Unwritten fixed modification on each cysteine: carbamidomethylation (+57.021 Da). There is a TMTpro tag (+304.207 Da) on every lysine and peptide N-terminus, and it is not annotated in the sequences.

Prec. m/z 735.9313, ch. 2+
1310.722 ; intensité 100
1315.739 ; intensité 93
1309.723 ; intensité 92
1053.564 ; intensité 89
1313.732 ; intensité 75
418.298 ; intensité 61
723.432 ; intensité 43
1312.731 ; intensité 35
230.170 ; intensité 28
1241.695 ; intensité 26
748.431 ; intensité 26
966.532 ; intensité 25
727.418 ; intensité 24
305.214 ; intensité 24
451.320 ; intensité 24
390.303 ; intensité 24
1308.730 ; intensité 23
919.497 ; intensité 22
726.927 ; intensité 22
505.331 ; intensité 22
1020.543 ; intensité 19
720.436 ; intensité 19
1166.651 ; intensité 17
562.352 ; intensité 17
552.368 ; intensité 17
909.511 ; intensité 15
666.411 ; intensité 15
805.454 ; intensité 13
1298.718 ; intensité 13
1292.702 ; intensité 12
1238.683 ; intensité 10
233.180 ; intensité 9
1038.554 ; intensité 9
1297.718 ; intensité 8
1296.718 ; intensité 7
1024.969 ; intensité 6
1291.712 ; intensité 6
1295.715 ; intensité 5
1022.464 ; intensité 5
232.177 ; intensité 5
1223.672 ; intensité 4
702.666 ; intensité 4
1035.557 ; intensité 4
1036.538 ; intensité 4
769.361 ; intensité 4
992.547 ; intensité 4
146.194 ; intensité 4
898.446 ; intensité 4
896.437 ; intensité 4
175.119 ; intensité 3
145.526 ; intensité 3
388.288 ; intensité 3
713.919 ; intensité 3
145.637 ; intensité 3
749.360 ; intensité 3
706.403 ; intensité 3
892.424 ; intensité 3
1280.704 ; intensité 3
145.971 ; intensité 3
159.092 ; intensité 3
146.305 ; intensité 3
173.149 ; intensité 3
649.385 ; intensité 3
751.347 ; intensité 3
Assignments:
* 451.320 = y(1)
* 552.368 = y(2)
* 666.411 = y(3)
* 723.432 = y(4)
* 909.511 = y(5)
* 966.532 = y(6)
* 1053.564 = y(7)
* 418.298 = b(1)
* 505.331 = b(2)
* 562.352 = b(3)
* 748.431 = b(4)
* 805.454 = b(5)
* 919.497 = b(6)
* 1020.543 = b(7)
* 649.385 = y(3)-NH3
* 706.403 = y(4)-NH3
* 1035.557 = y(7)-H2O
* 1036.538 = y(7)-NH3
* 390.303 = a(1)
* 720.436 = a(4)
* 992.547 = a(7)
* 726.927 = p-H2O++
* 727.418 = p-NH3++
* 159.092 = imm. W
* 305.214 = cleaved tag
Peptide: ISGWGNTK, 0.99
Molecular formula: C54[13C]14H109N13[15N]4O18
Intensity explained: 46%
Bond coverage: 7 of 7
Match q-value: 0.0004
Measured neutral mass: 1469.848 Da

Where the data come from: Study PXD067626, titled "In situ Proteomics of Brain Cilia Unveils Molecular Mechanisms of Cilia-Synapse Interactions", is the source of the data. Sample organism: Mus musculus. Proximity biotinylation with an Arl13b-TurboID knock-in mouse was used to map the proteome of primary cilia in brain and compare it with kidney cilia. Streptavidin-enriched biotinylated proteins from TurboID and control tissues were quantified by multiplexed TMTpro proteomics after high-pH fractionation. Recorded for this sample: extract: streptavidin-enriched biotinylated proteins; fraction: fraction 10. Enzyme: trypsin. Fragmentation: HCD.